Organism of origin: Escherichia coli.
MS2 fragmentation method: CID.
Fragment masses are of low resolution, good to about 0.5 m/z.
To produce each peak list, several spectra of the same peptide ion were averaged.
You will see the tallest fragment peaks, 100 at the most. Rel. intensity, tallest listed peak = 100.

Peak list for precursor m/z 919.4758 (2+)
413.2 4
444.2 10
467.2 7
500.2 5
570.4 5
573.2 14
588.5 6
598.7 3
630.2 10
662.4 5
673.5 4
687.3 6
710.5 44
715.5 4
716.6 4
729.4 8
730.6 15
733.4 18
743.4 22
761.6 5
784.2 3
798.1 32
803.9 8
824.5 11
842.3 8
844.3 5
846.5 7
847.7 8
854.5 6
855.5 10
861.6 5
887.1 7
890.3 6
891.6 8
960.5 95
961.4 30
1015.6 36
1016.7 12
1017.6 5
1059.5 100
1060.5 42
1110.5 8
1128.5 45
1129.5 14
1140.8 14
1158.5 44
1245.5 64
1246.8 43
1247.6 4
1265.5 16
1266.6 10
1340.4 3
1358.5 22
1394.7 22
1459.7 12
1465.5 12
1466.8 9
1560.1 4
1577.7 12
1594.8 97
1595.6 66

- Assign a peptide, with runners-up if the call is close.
  GSSFTLSVVHLHEAEPK (almost certain)

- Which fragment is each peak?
  444.2 is y4 | 573.2 is y5 +E | 710.5 is y6 +H | 960.5 is y8 +HL | 1059.5 is y9 +V | 1158.5 is y10 +V | 1245.5 is y11 +S | 1358.5 is y12 +L | 1459.7 is y13 +T | 730.6 is y13^2 | 803.9 is y14^2 +F | 847.7 is y15^2 +S | 1015.6 is b10 | 1128.5 is b11 +L | 1265.5 is b12 +H | 1394.7 is b13 +E | 1465.5 is b14 +A | 733.4 is b14^2 | 1594.8 is b15 +E | 798.1 is b15^2 | 846.5 is b16^2 +P | 662.4 is b7-H2O | 1110.5 is b11-H2O | 961.4 is y8 M+1 | 1016.7 is b10 M+1 | 1060.5 is y9 M+1 | 1129.5 is b11 M+1 | 1266.6 is b12 M+1